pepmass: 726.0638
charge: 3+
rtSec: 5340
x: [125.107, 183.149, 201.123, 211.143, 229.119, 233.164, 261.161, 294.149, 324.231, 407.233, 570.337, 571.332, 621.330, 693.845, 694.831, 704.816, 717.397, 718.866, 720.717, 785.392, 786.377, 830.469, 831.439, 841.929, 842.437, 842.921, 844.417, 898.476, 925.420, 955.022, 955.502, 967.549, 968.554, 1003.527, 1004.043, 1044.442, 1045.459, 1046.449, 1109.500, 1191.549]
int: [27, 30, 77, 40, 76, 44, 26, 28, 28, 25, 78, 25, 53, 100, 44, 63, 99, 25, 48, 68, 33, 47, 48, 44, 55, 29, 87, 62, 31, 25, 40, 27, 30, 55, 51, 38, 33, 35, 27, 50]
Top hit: K(+42.01)PILISAAEEDHIFPANLR
Match confidence: 20%
Not ruled out: (+42.01)-KPILISAAEEDHIFPANLR - 15%; none of these - 65%
Matched peaks (first sequence): int PIL 324.231, y7-NH3++ 407.233, y5+ 570.337, y6+ 717.397, y14++ 785.392, y15++ 841.929, y15++ 13C 842.437, y16++ 898.476, y17++ 955.022, y8+ 967.549, y8+ 13C 968.554, y18++ 1003.527

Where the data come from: Experimental condition: organism: Saccharomyces cerevisiae. Protease for the digest: trypsin. Fragmentation method: HCD.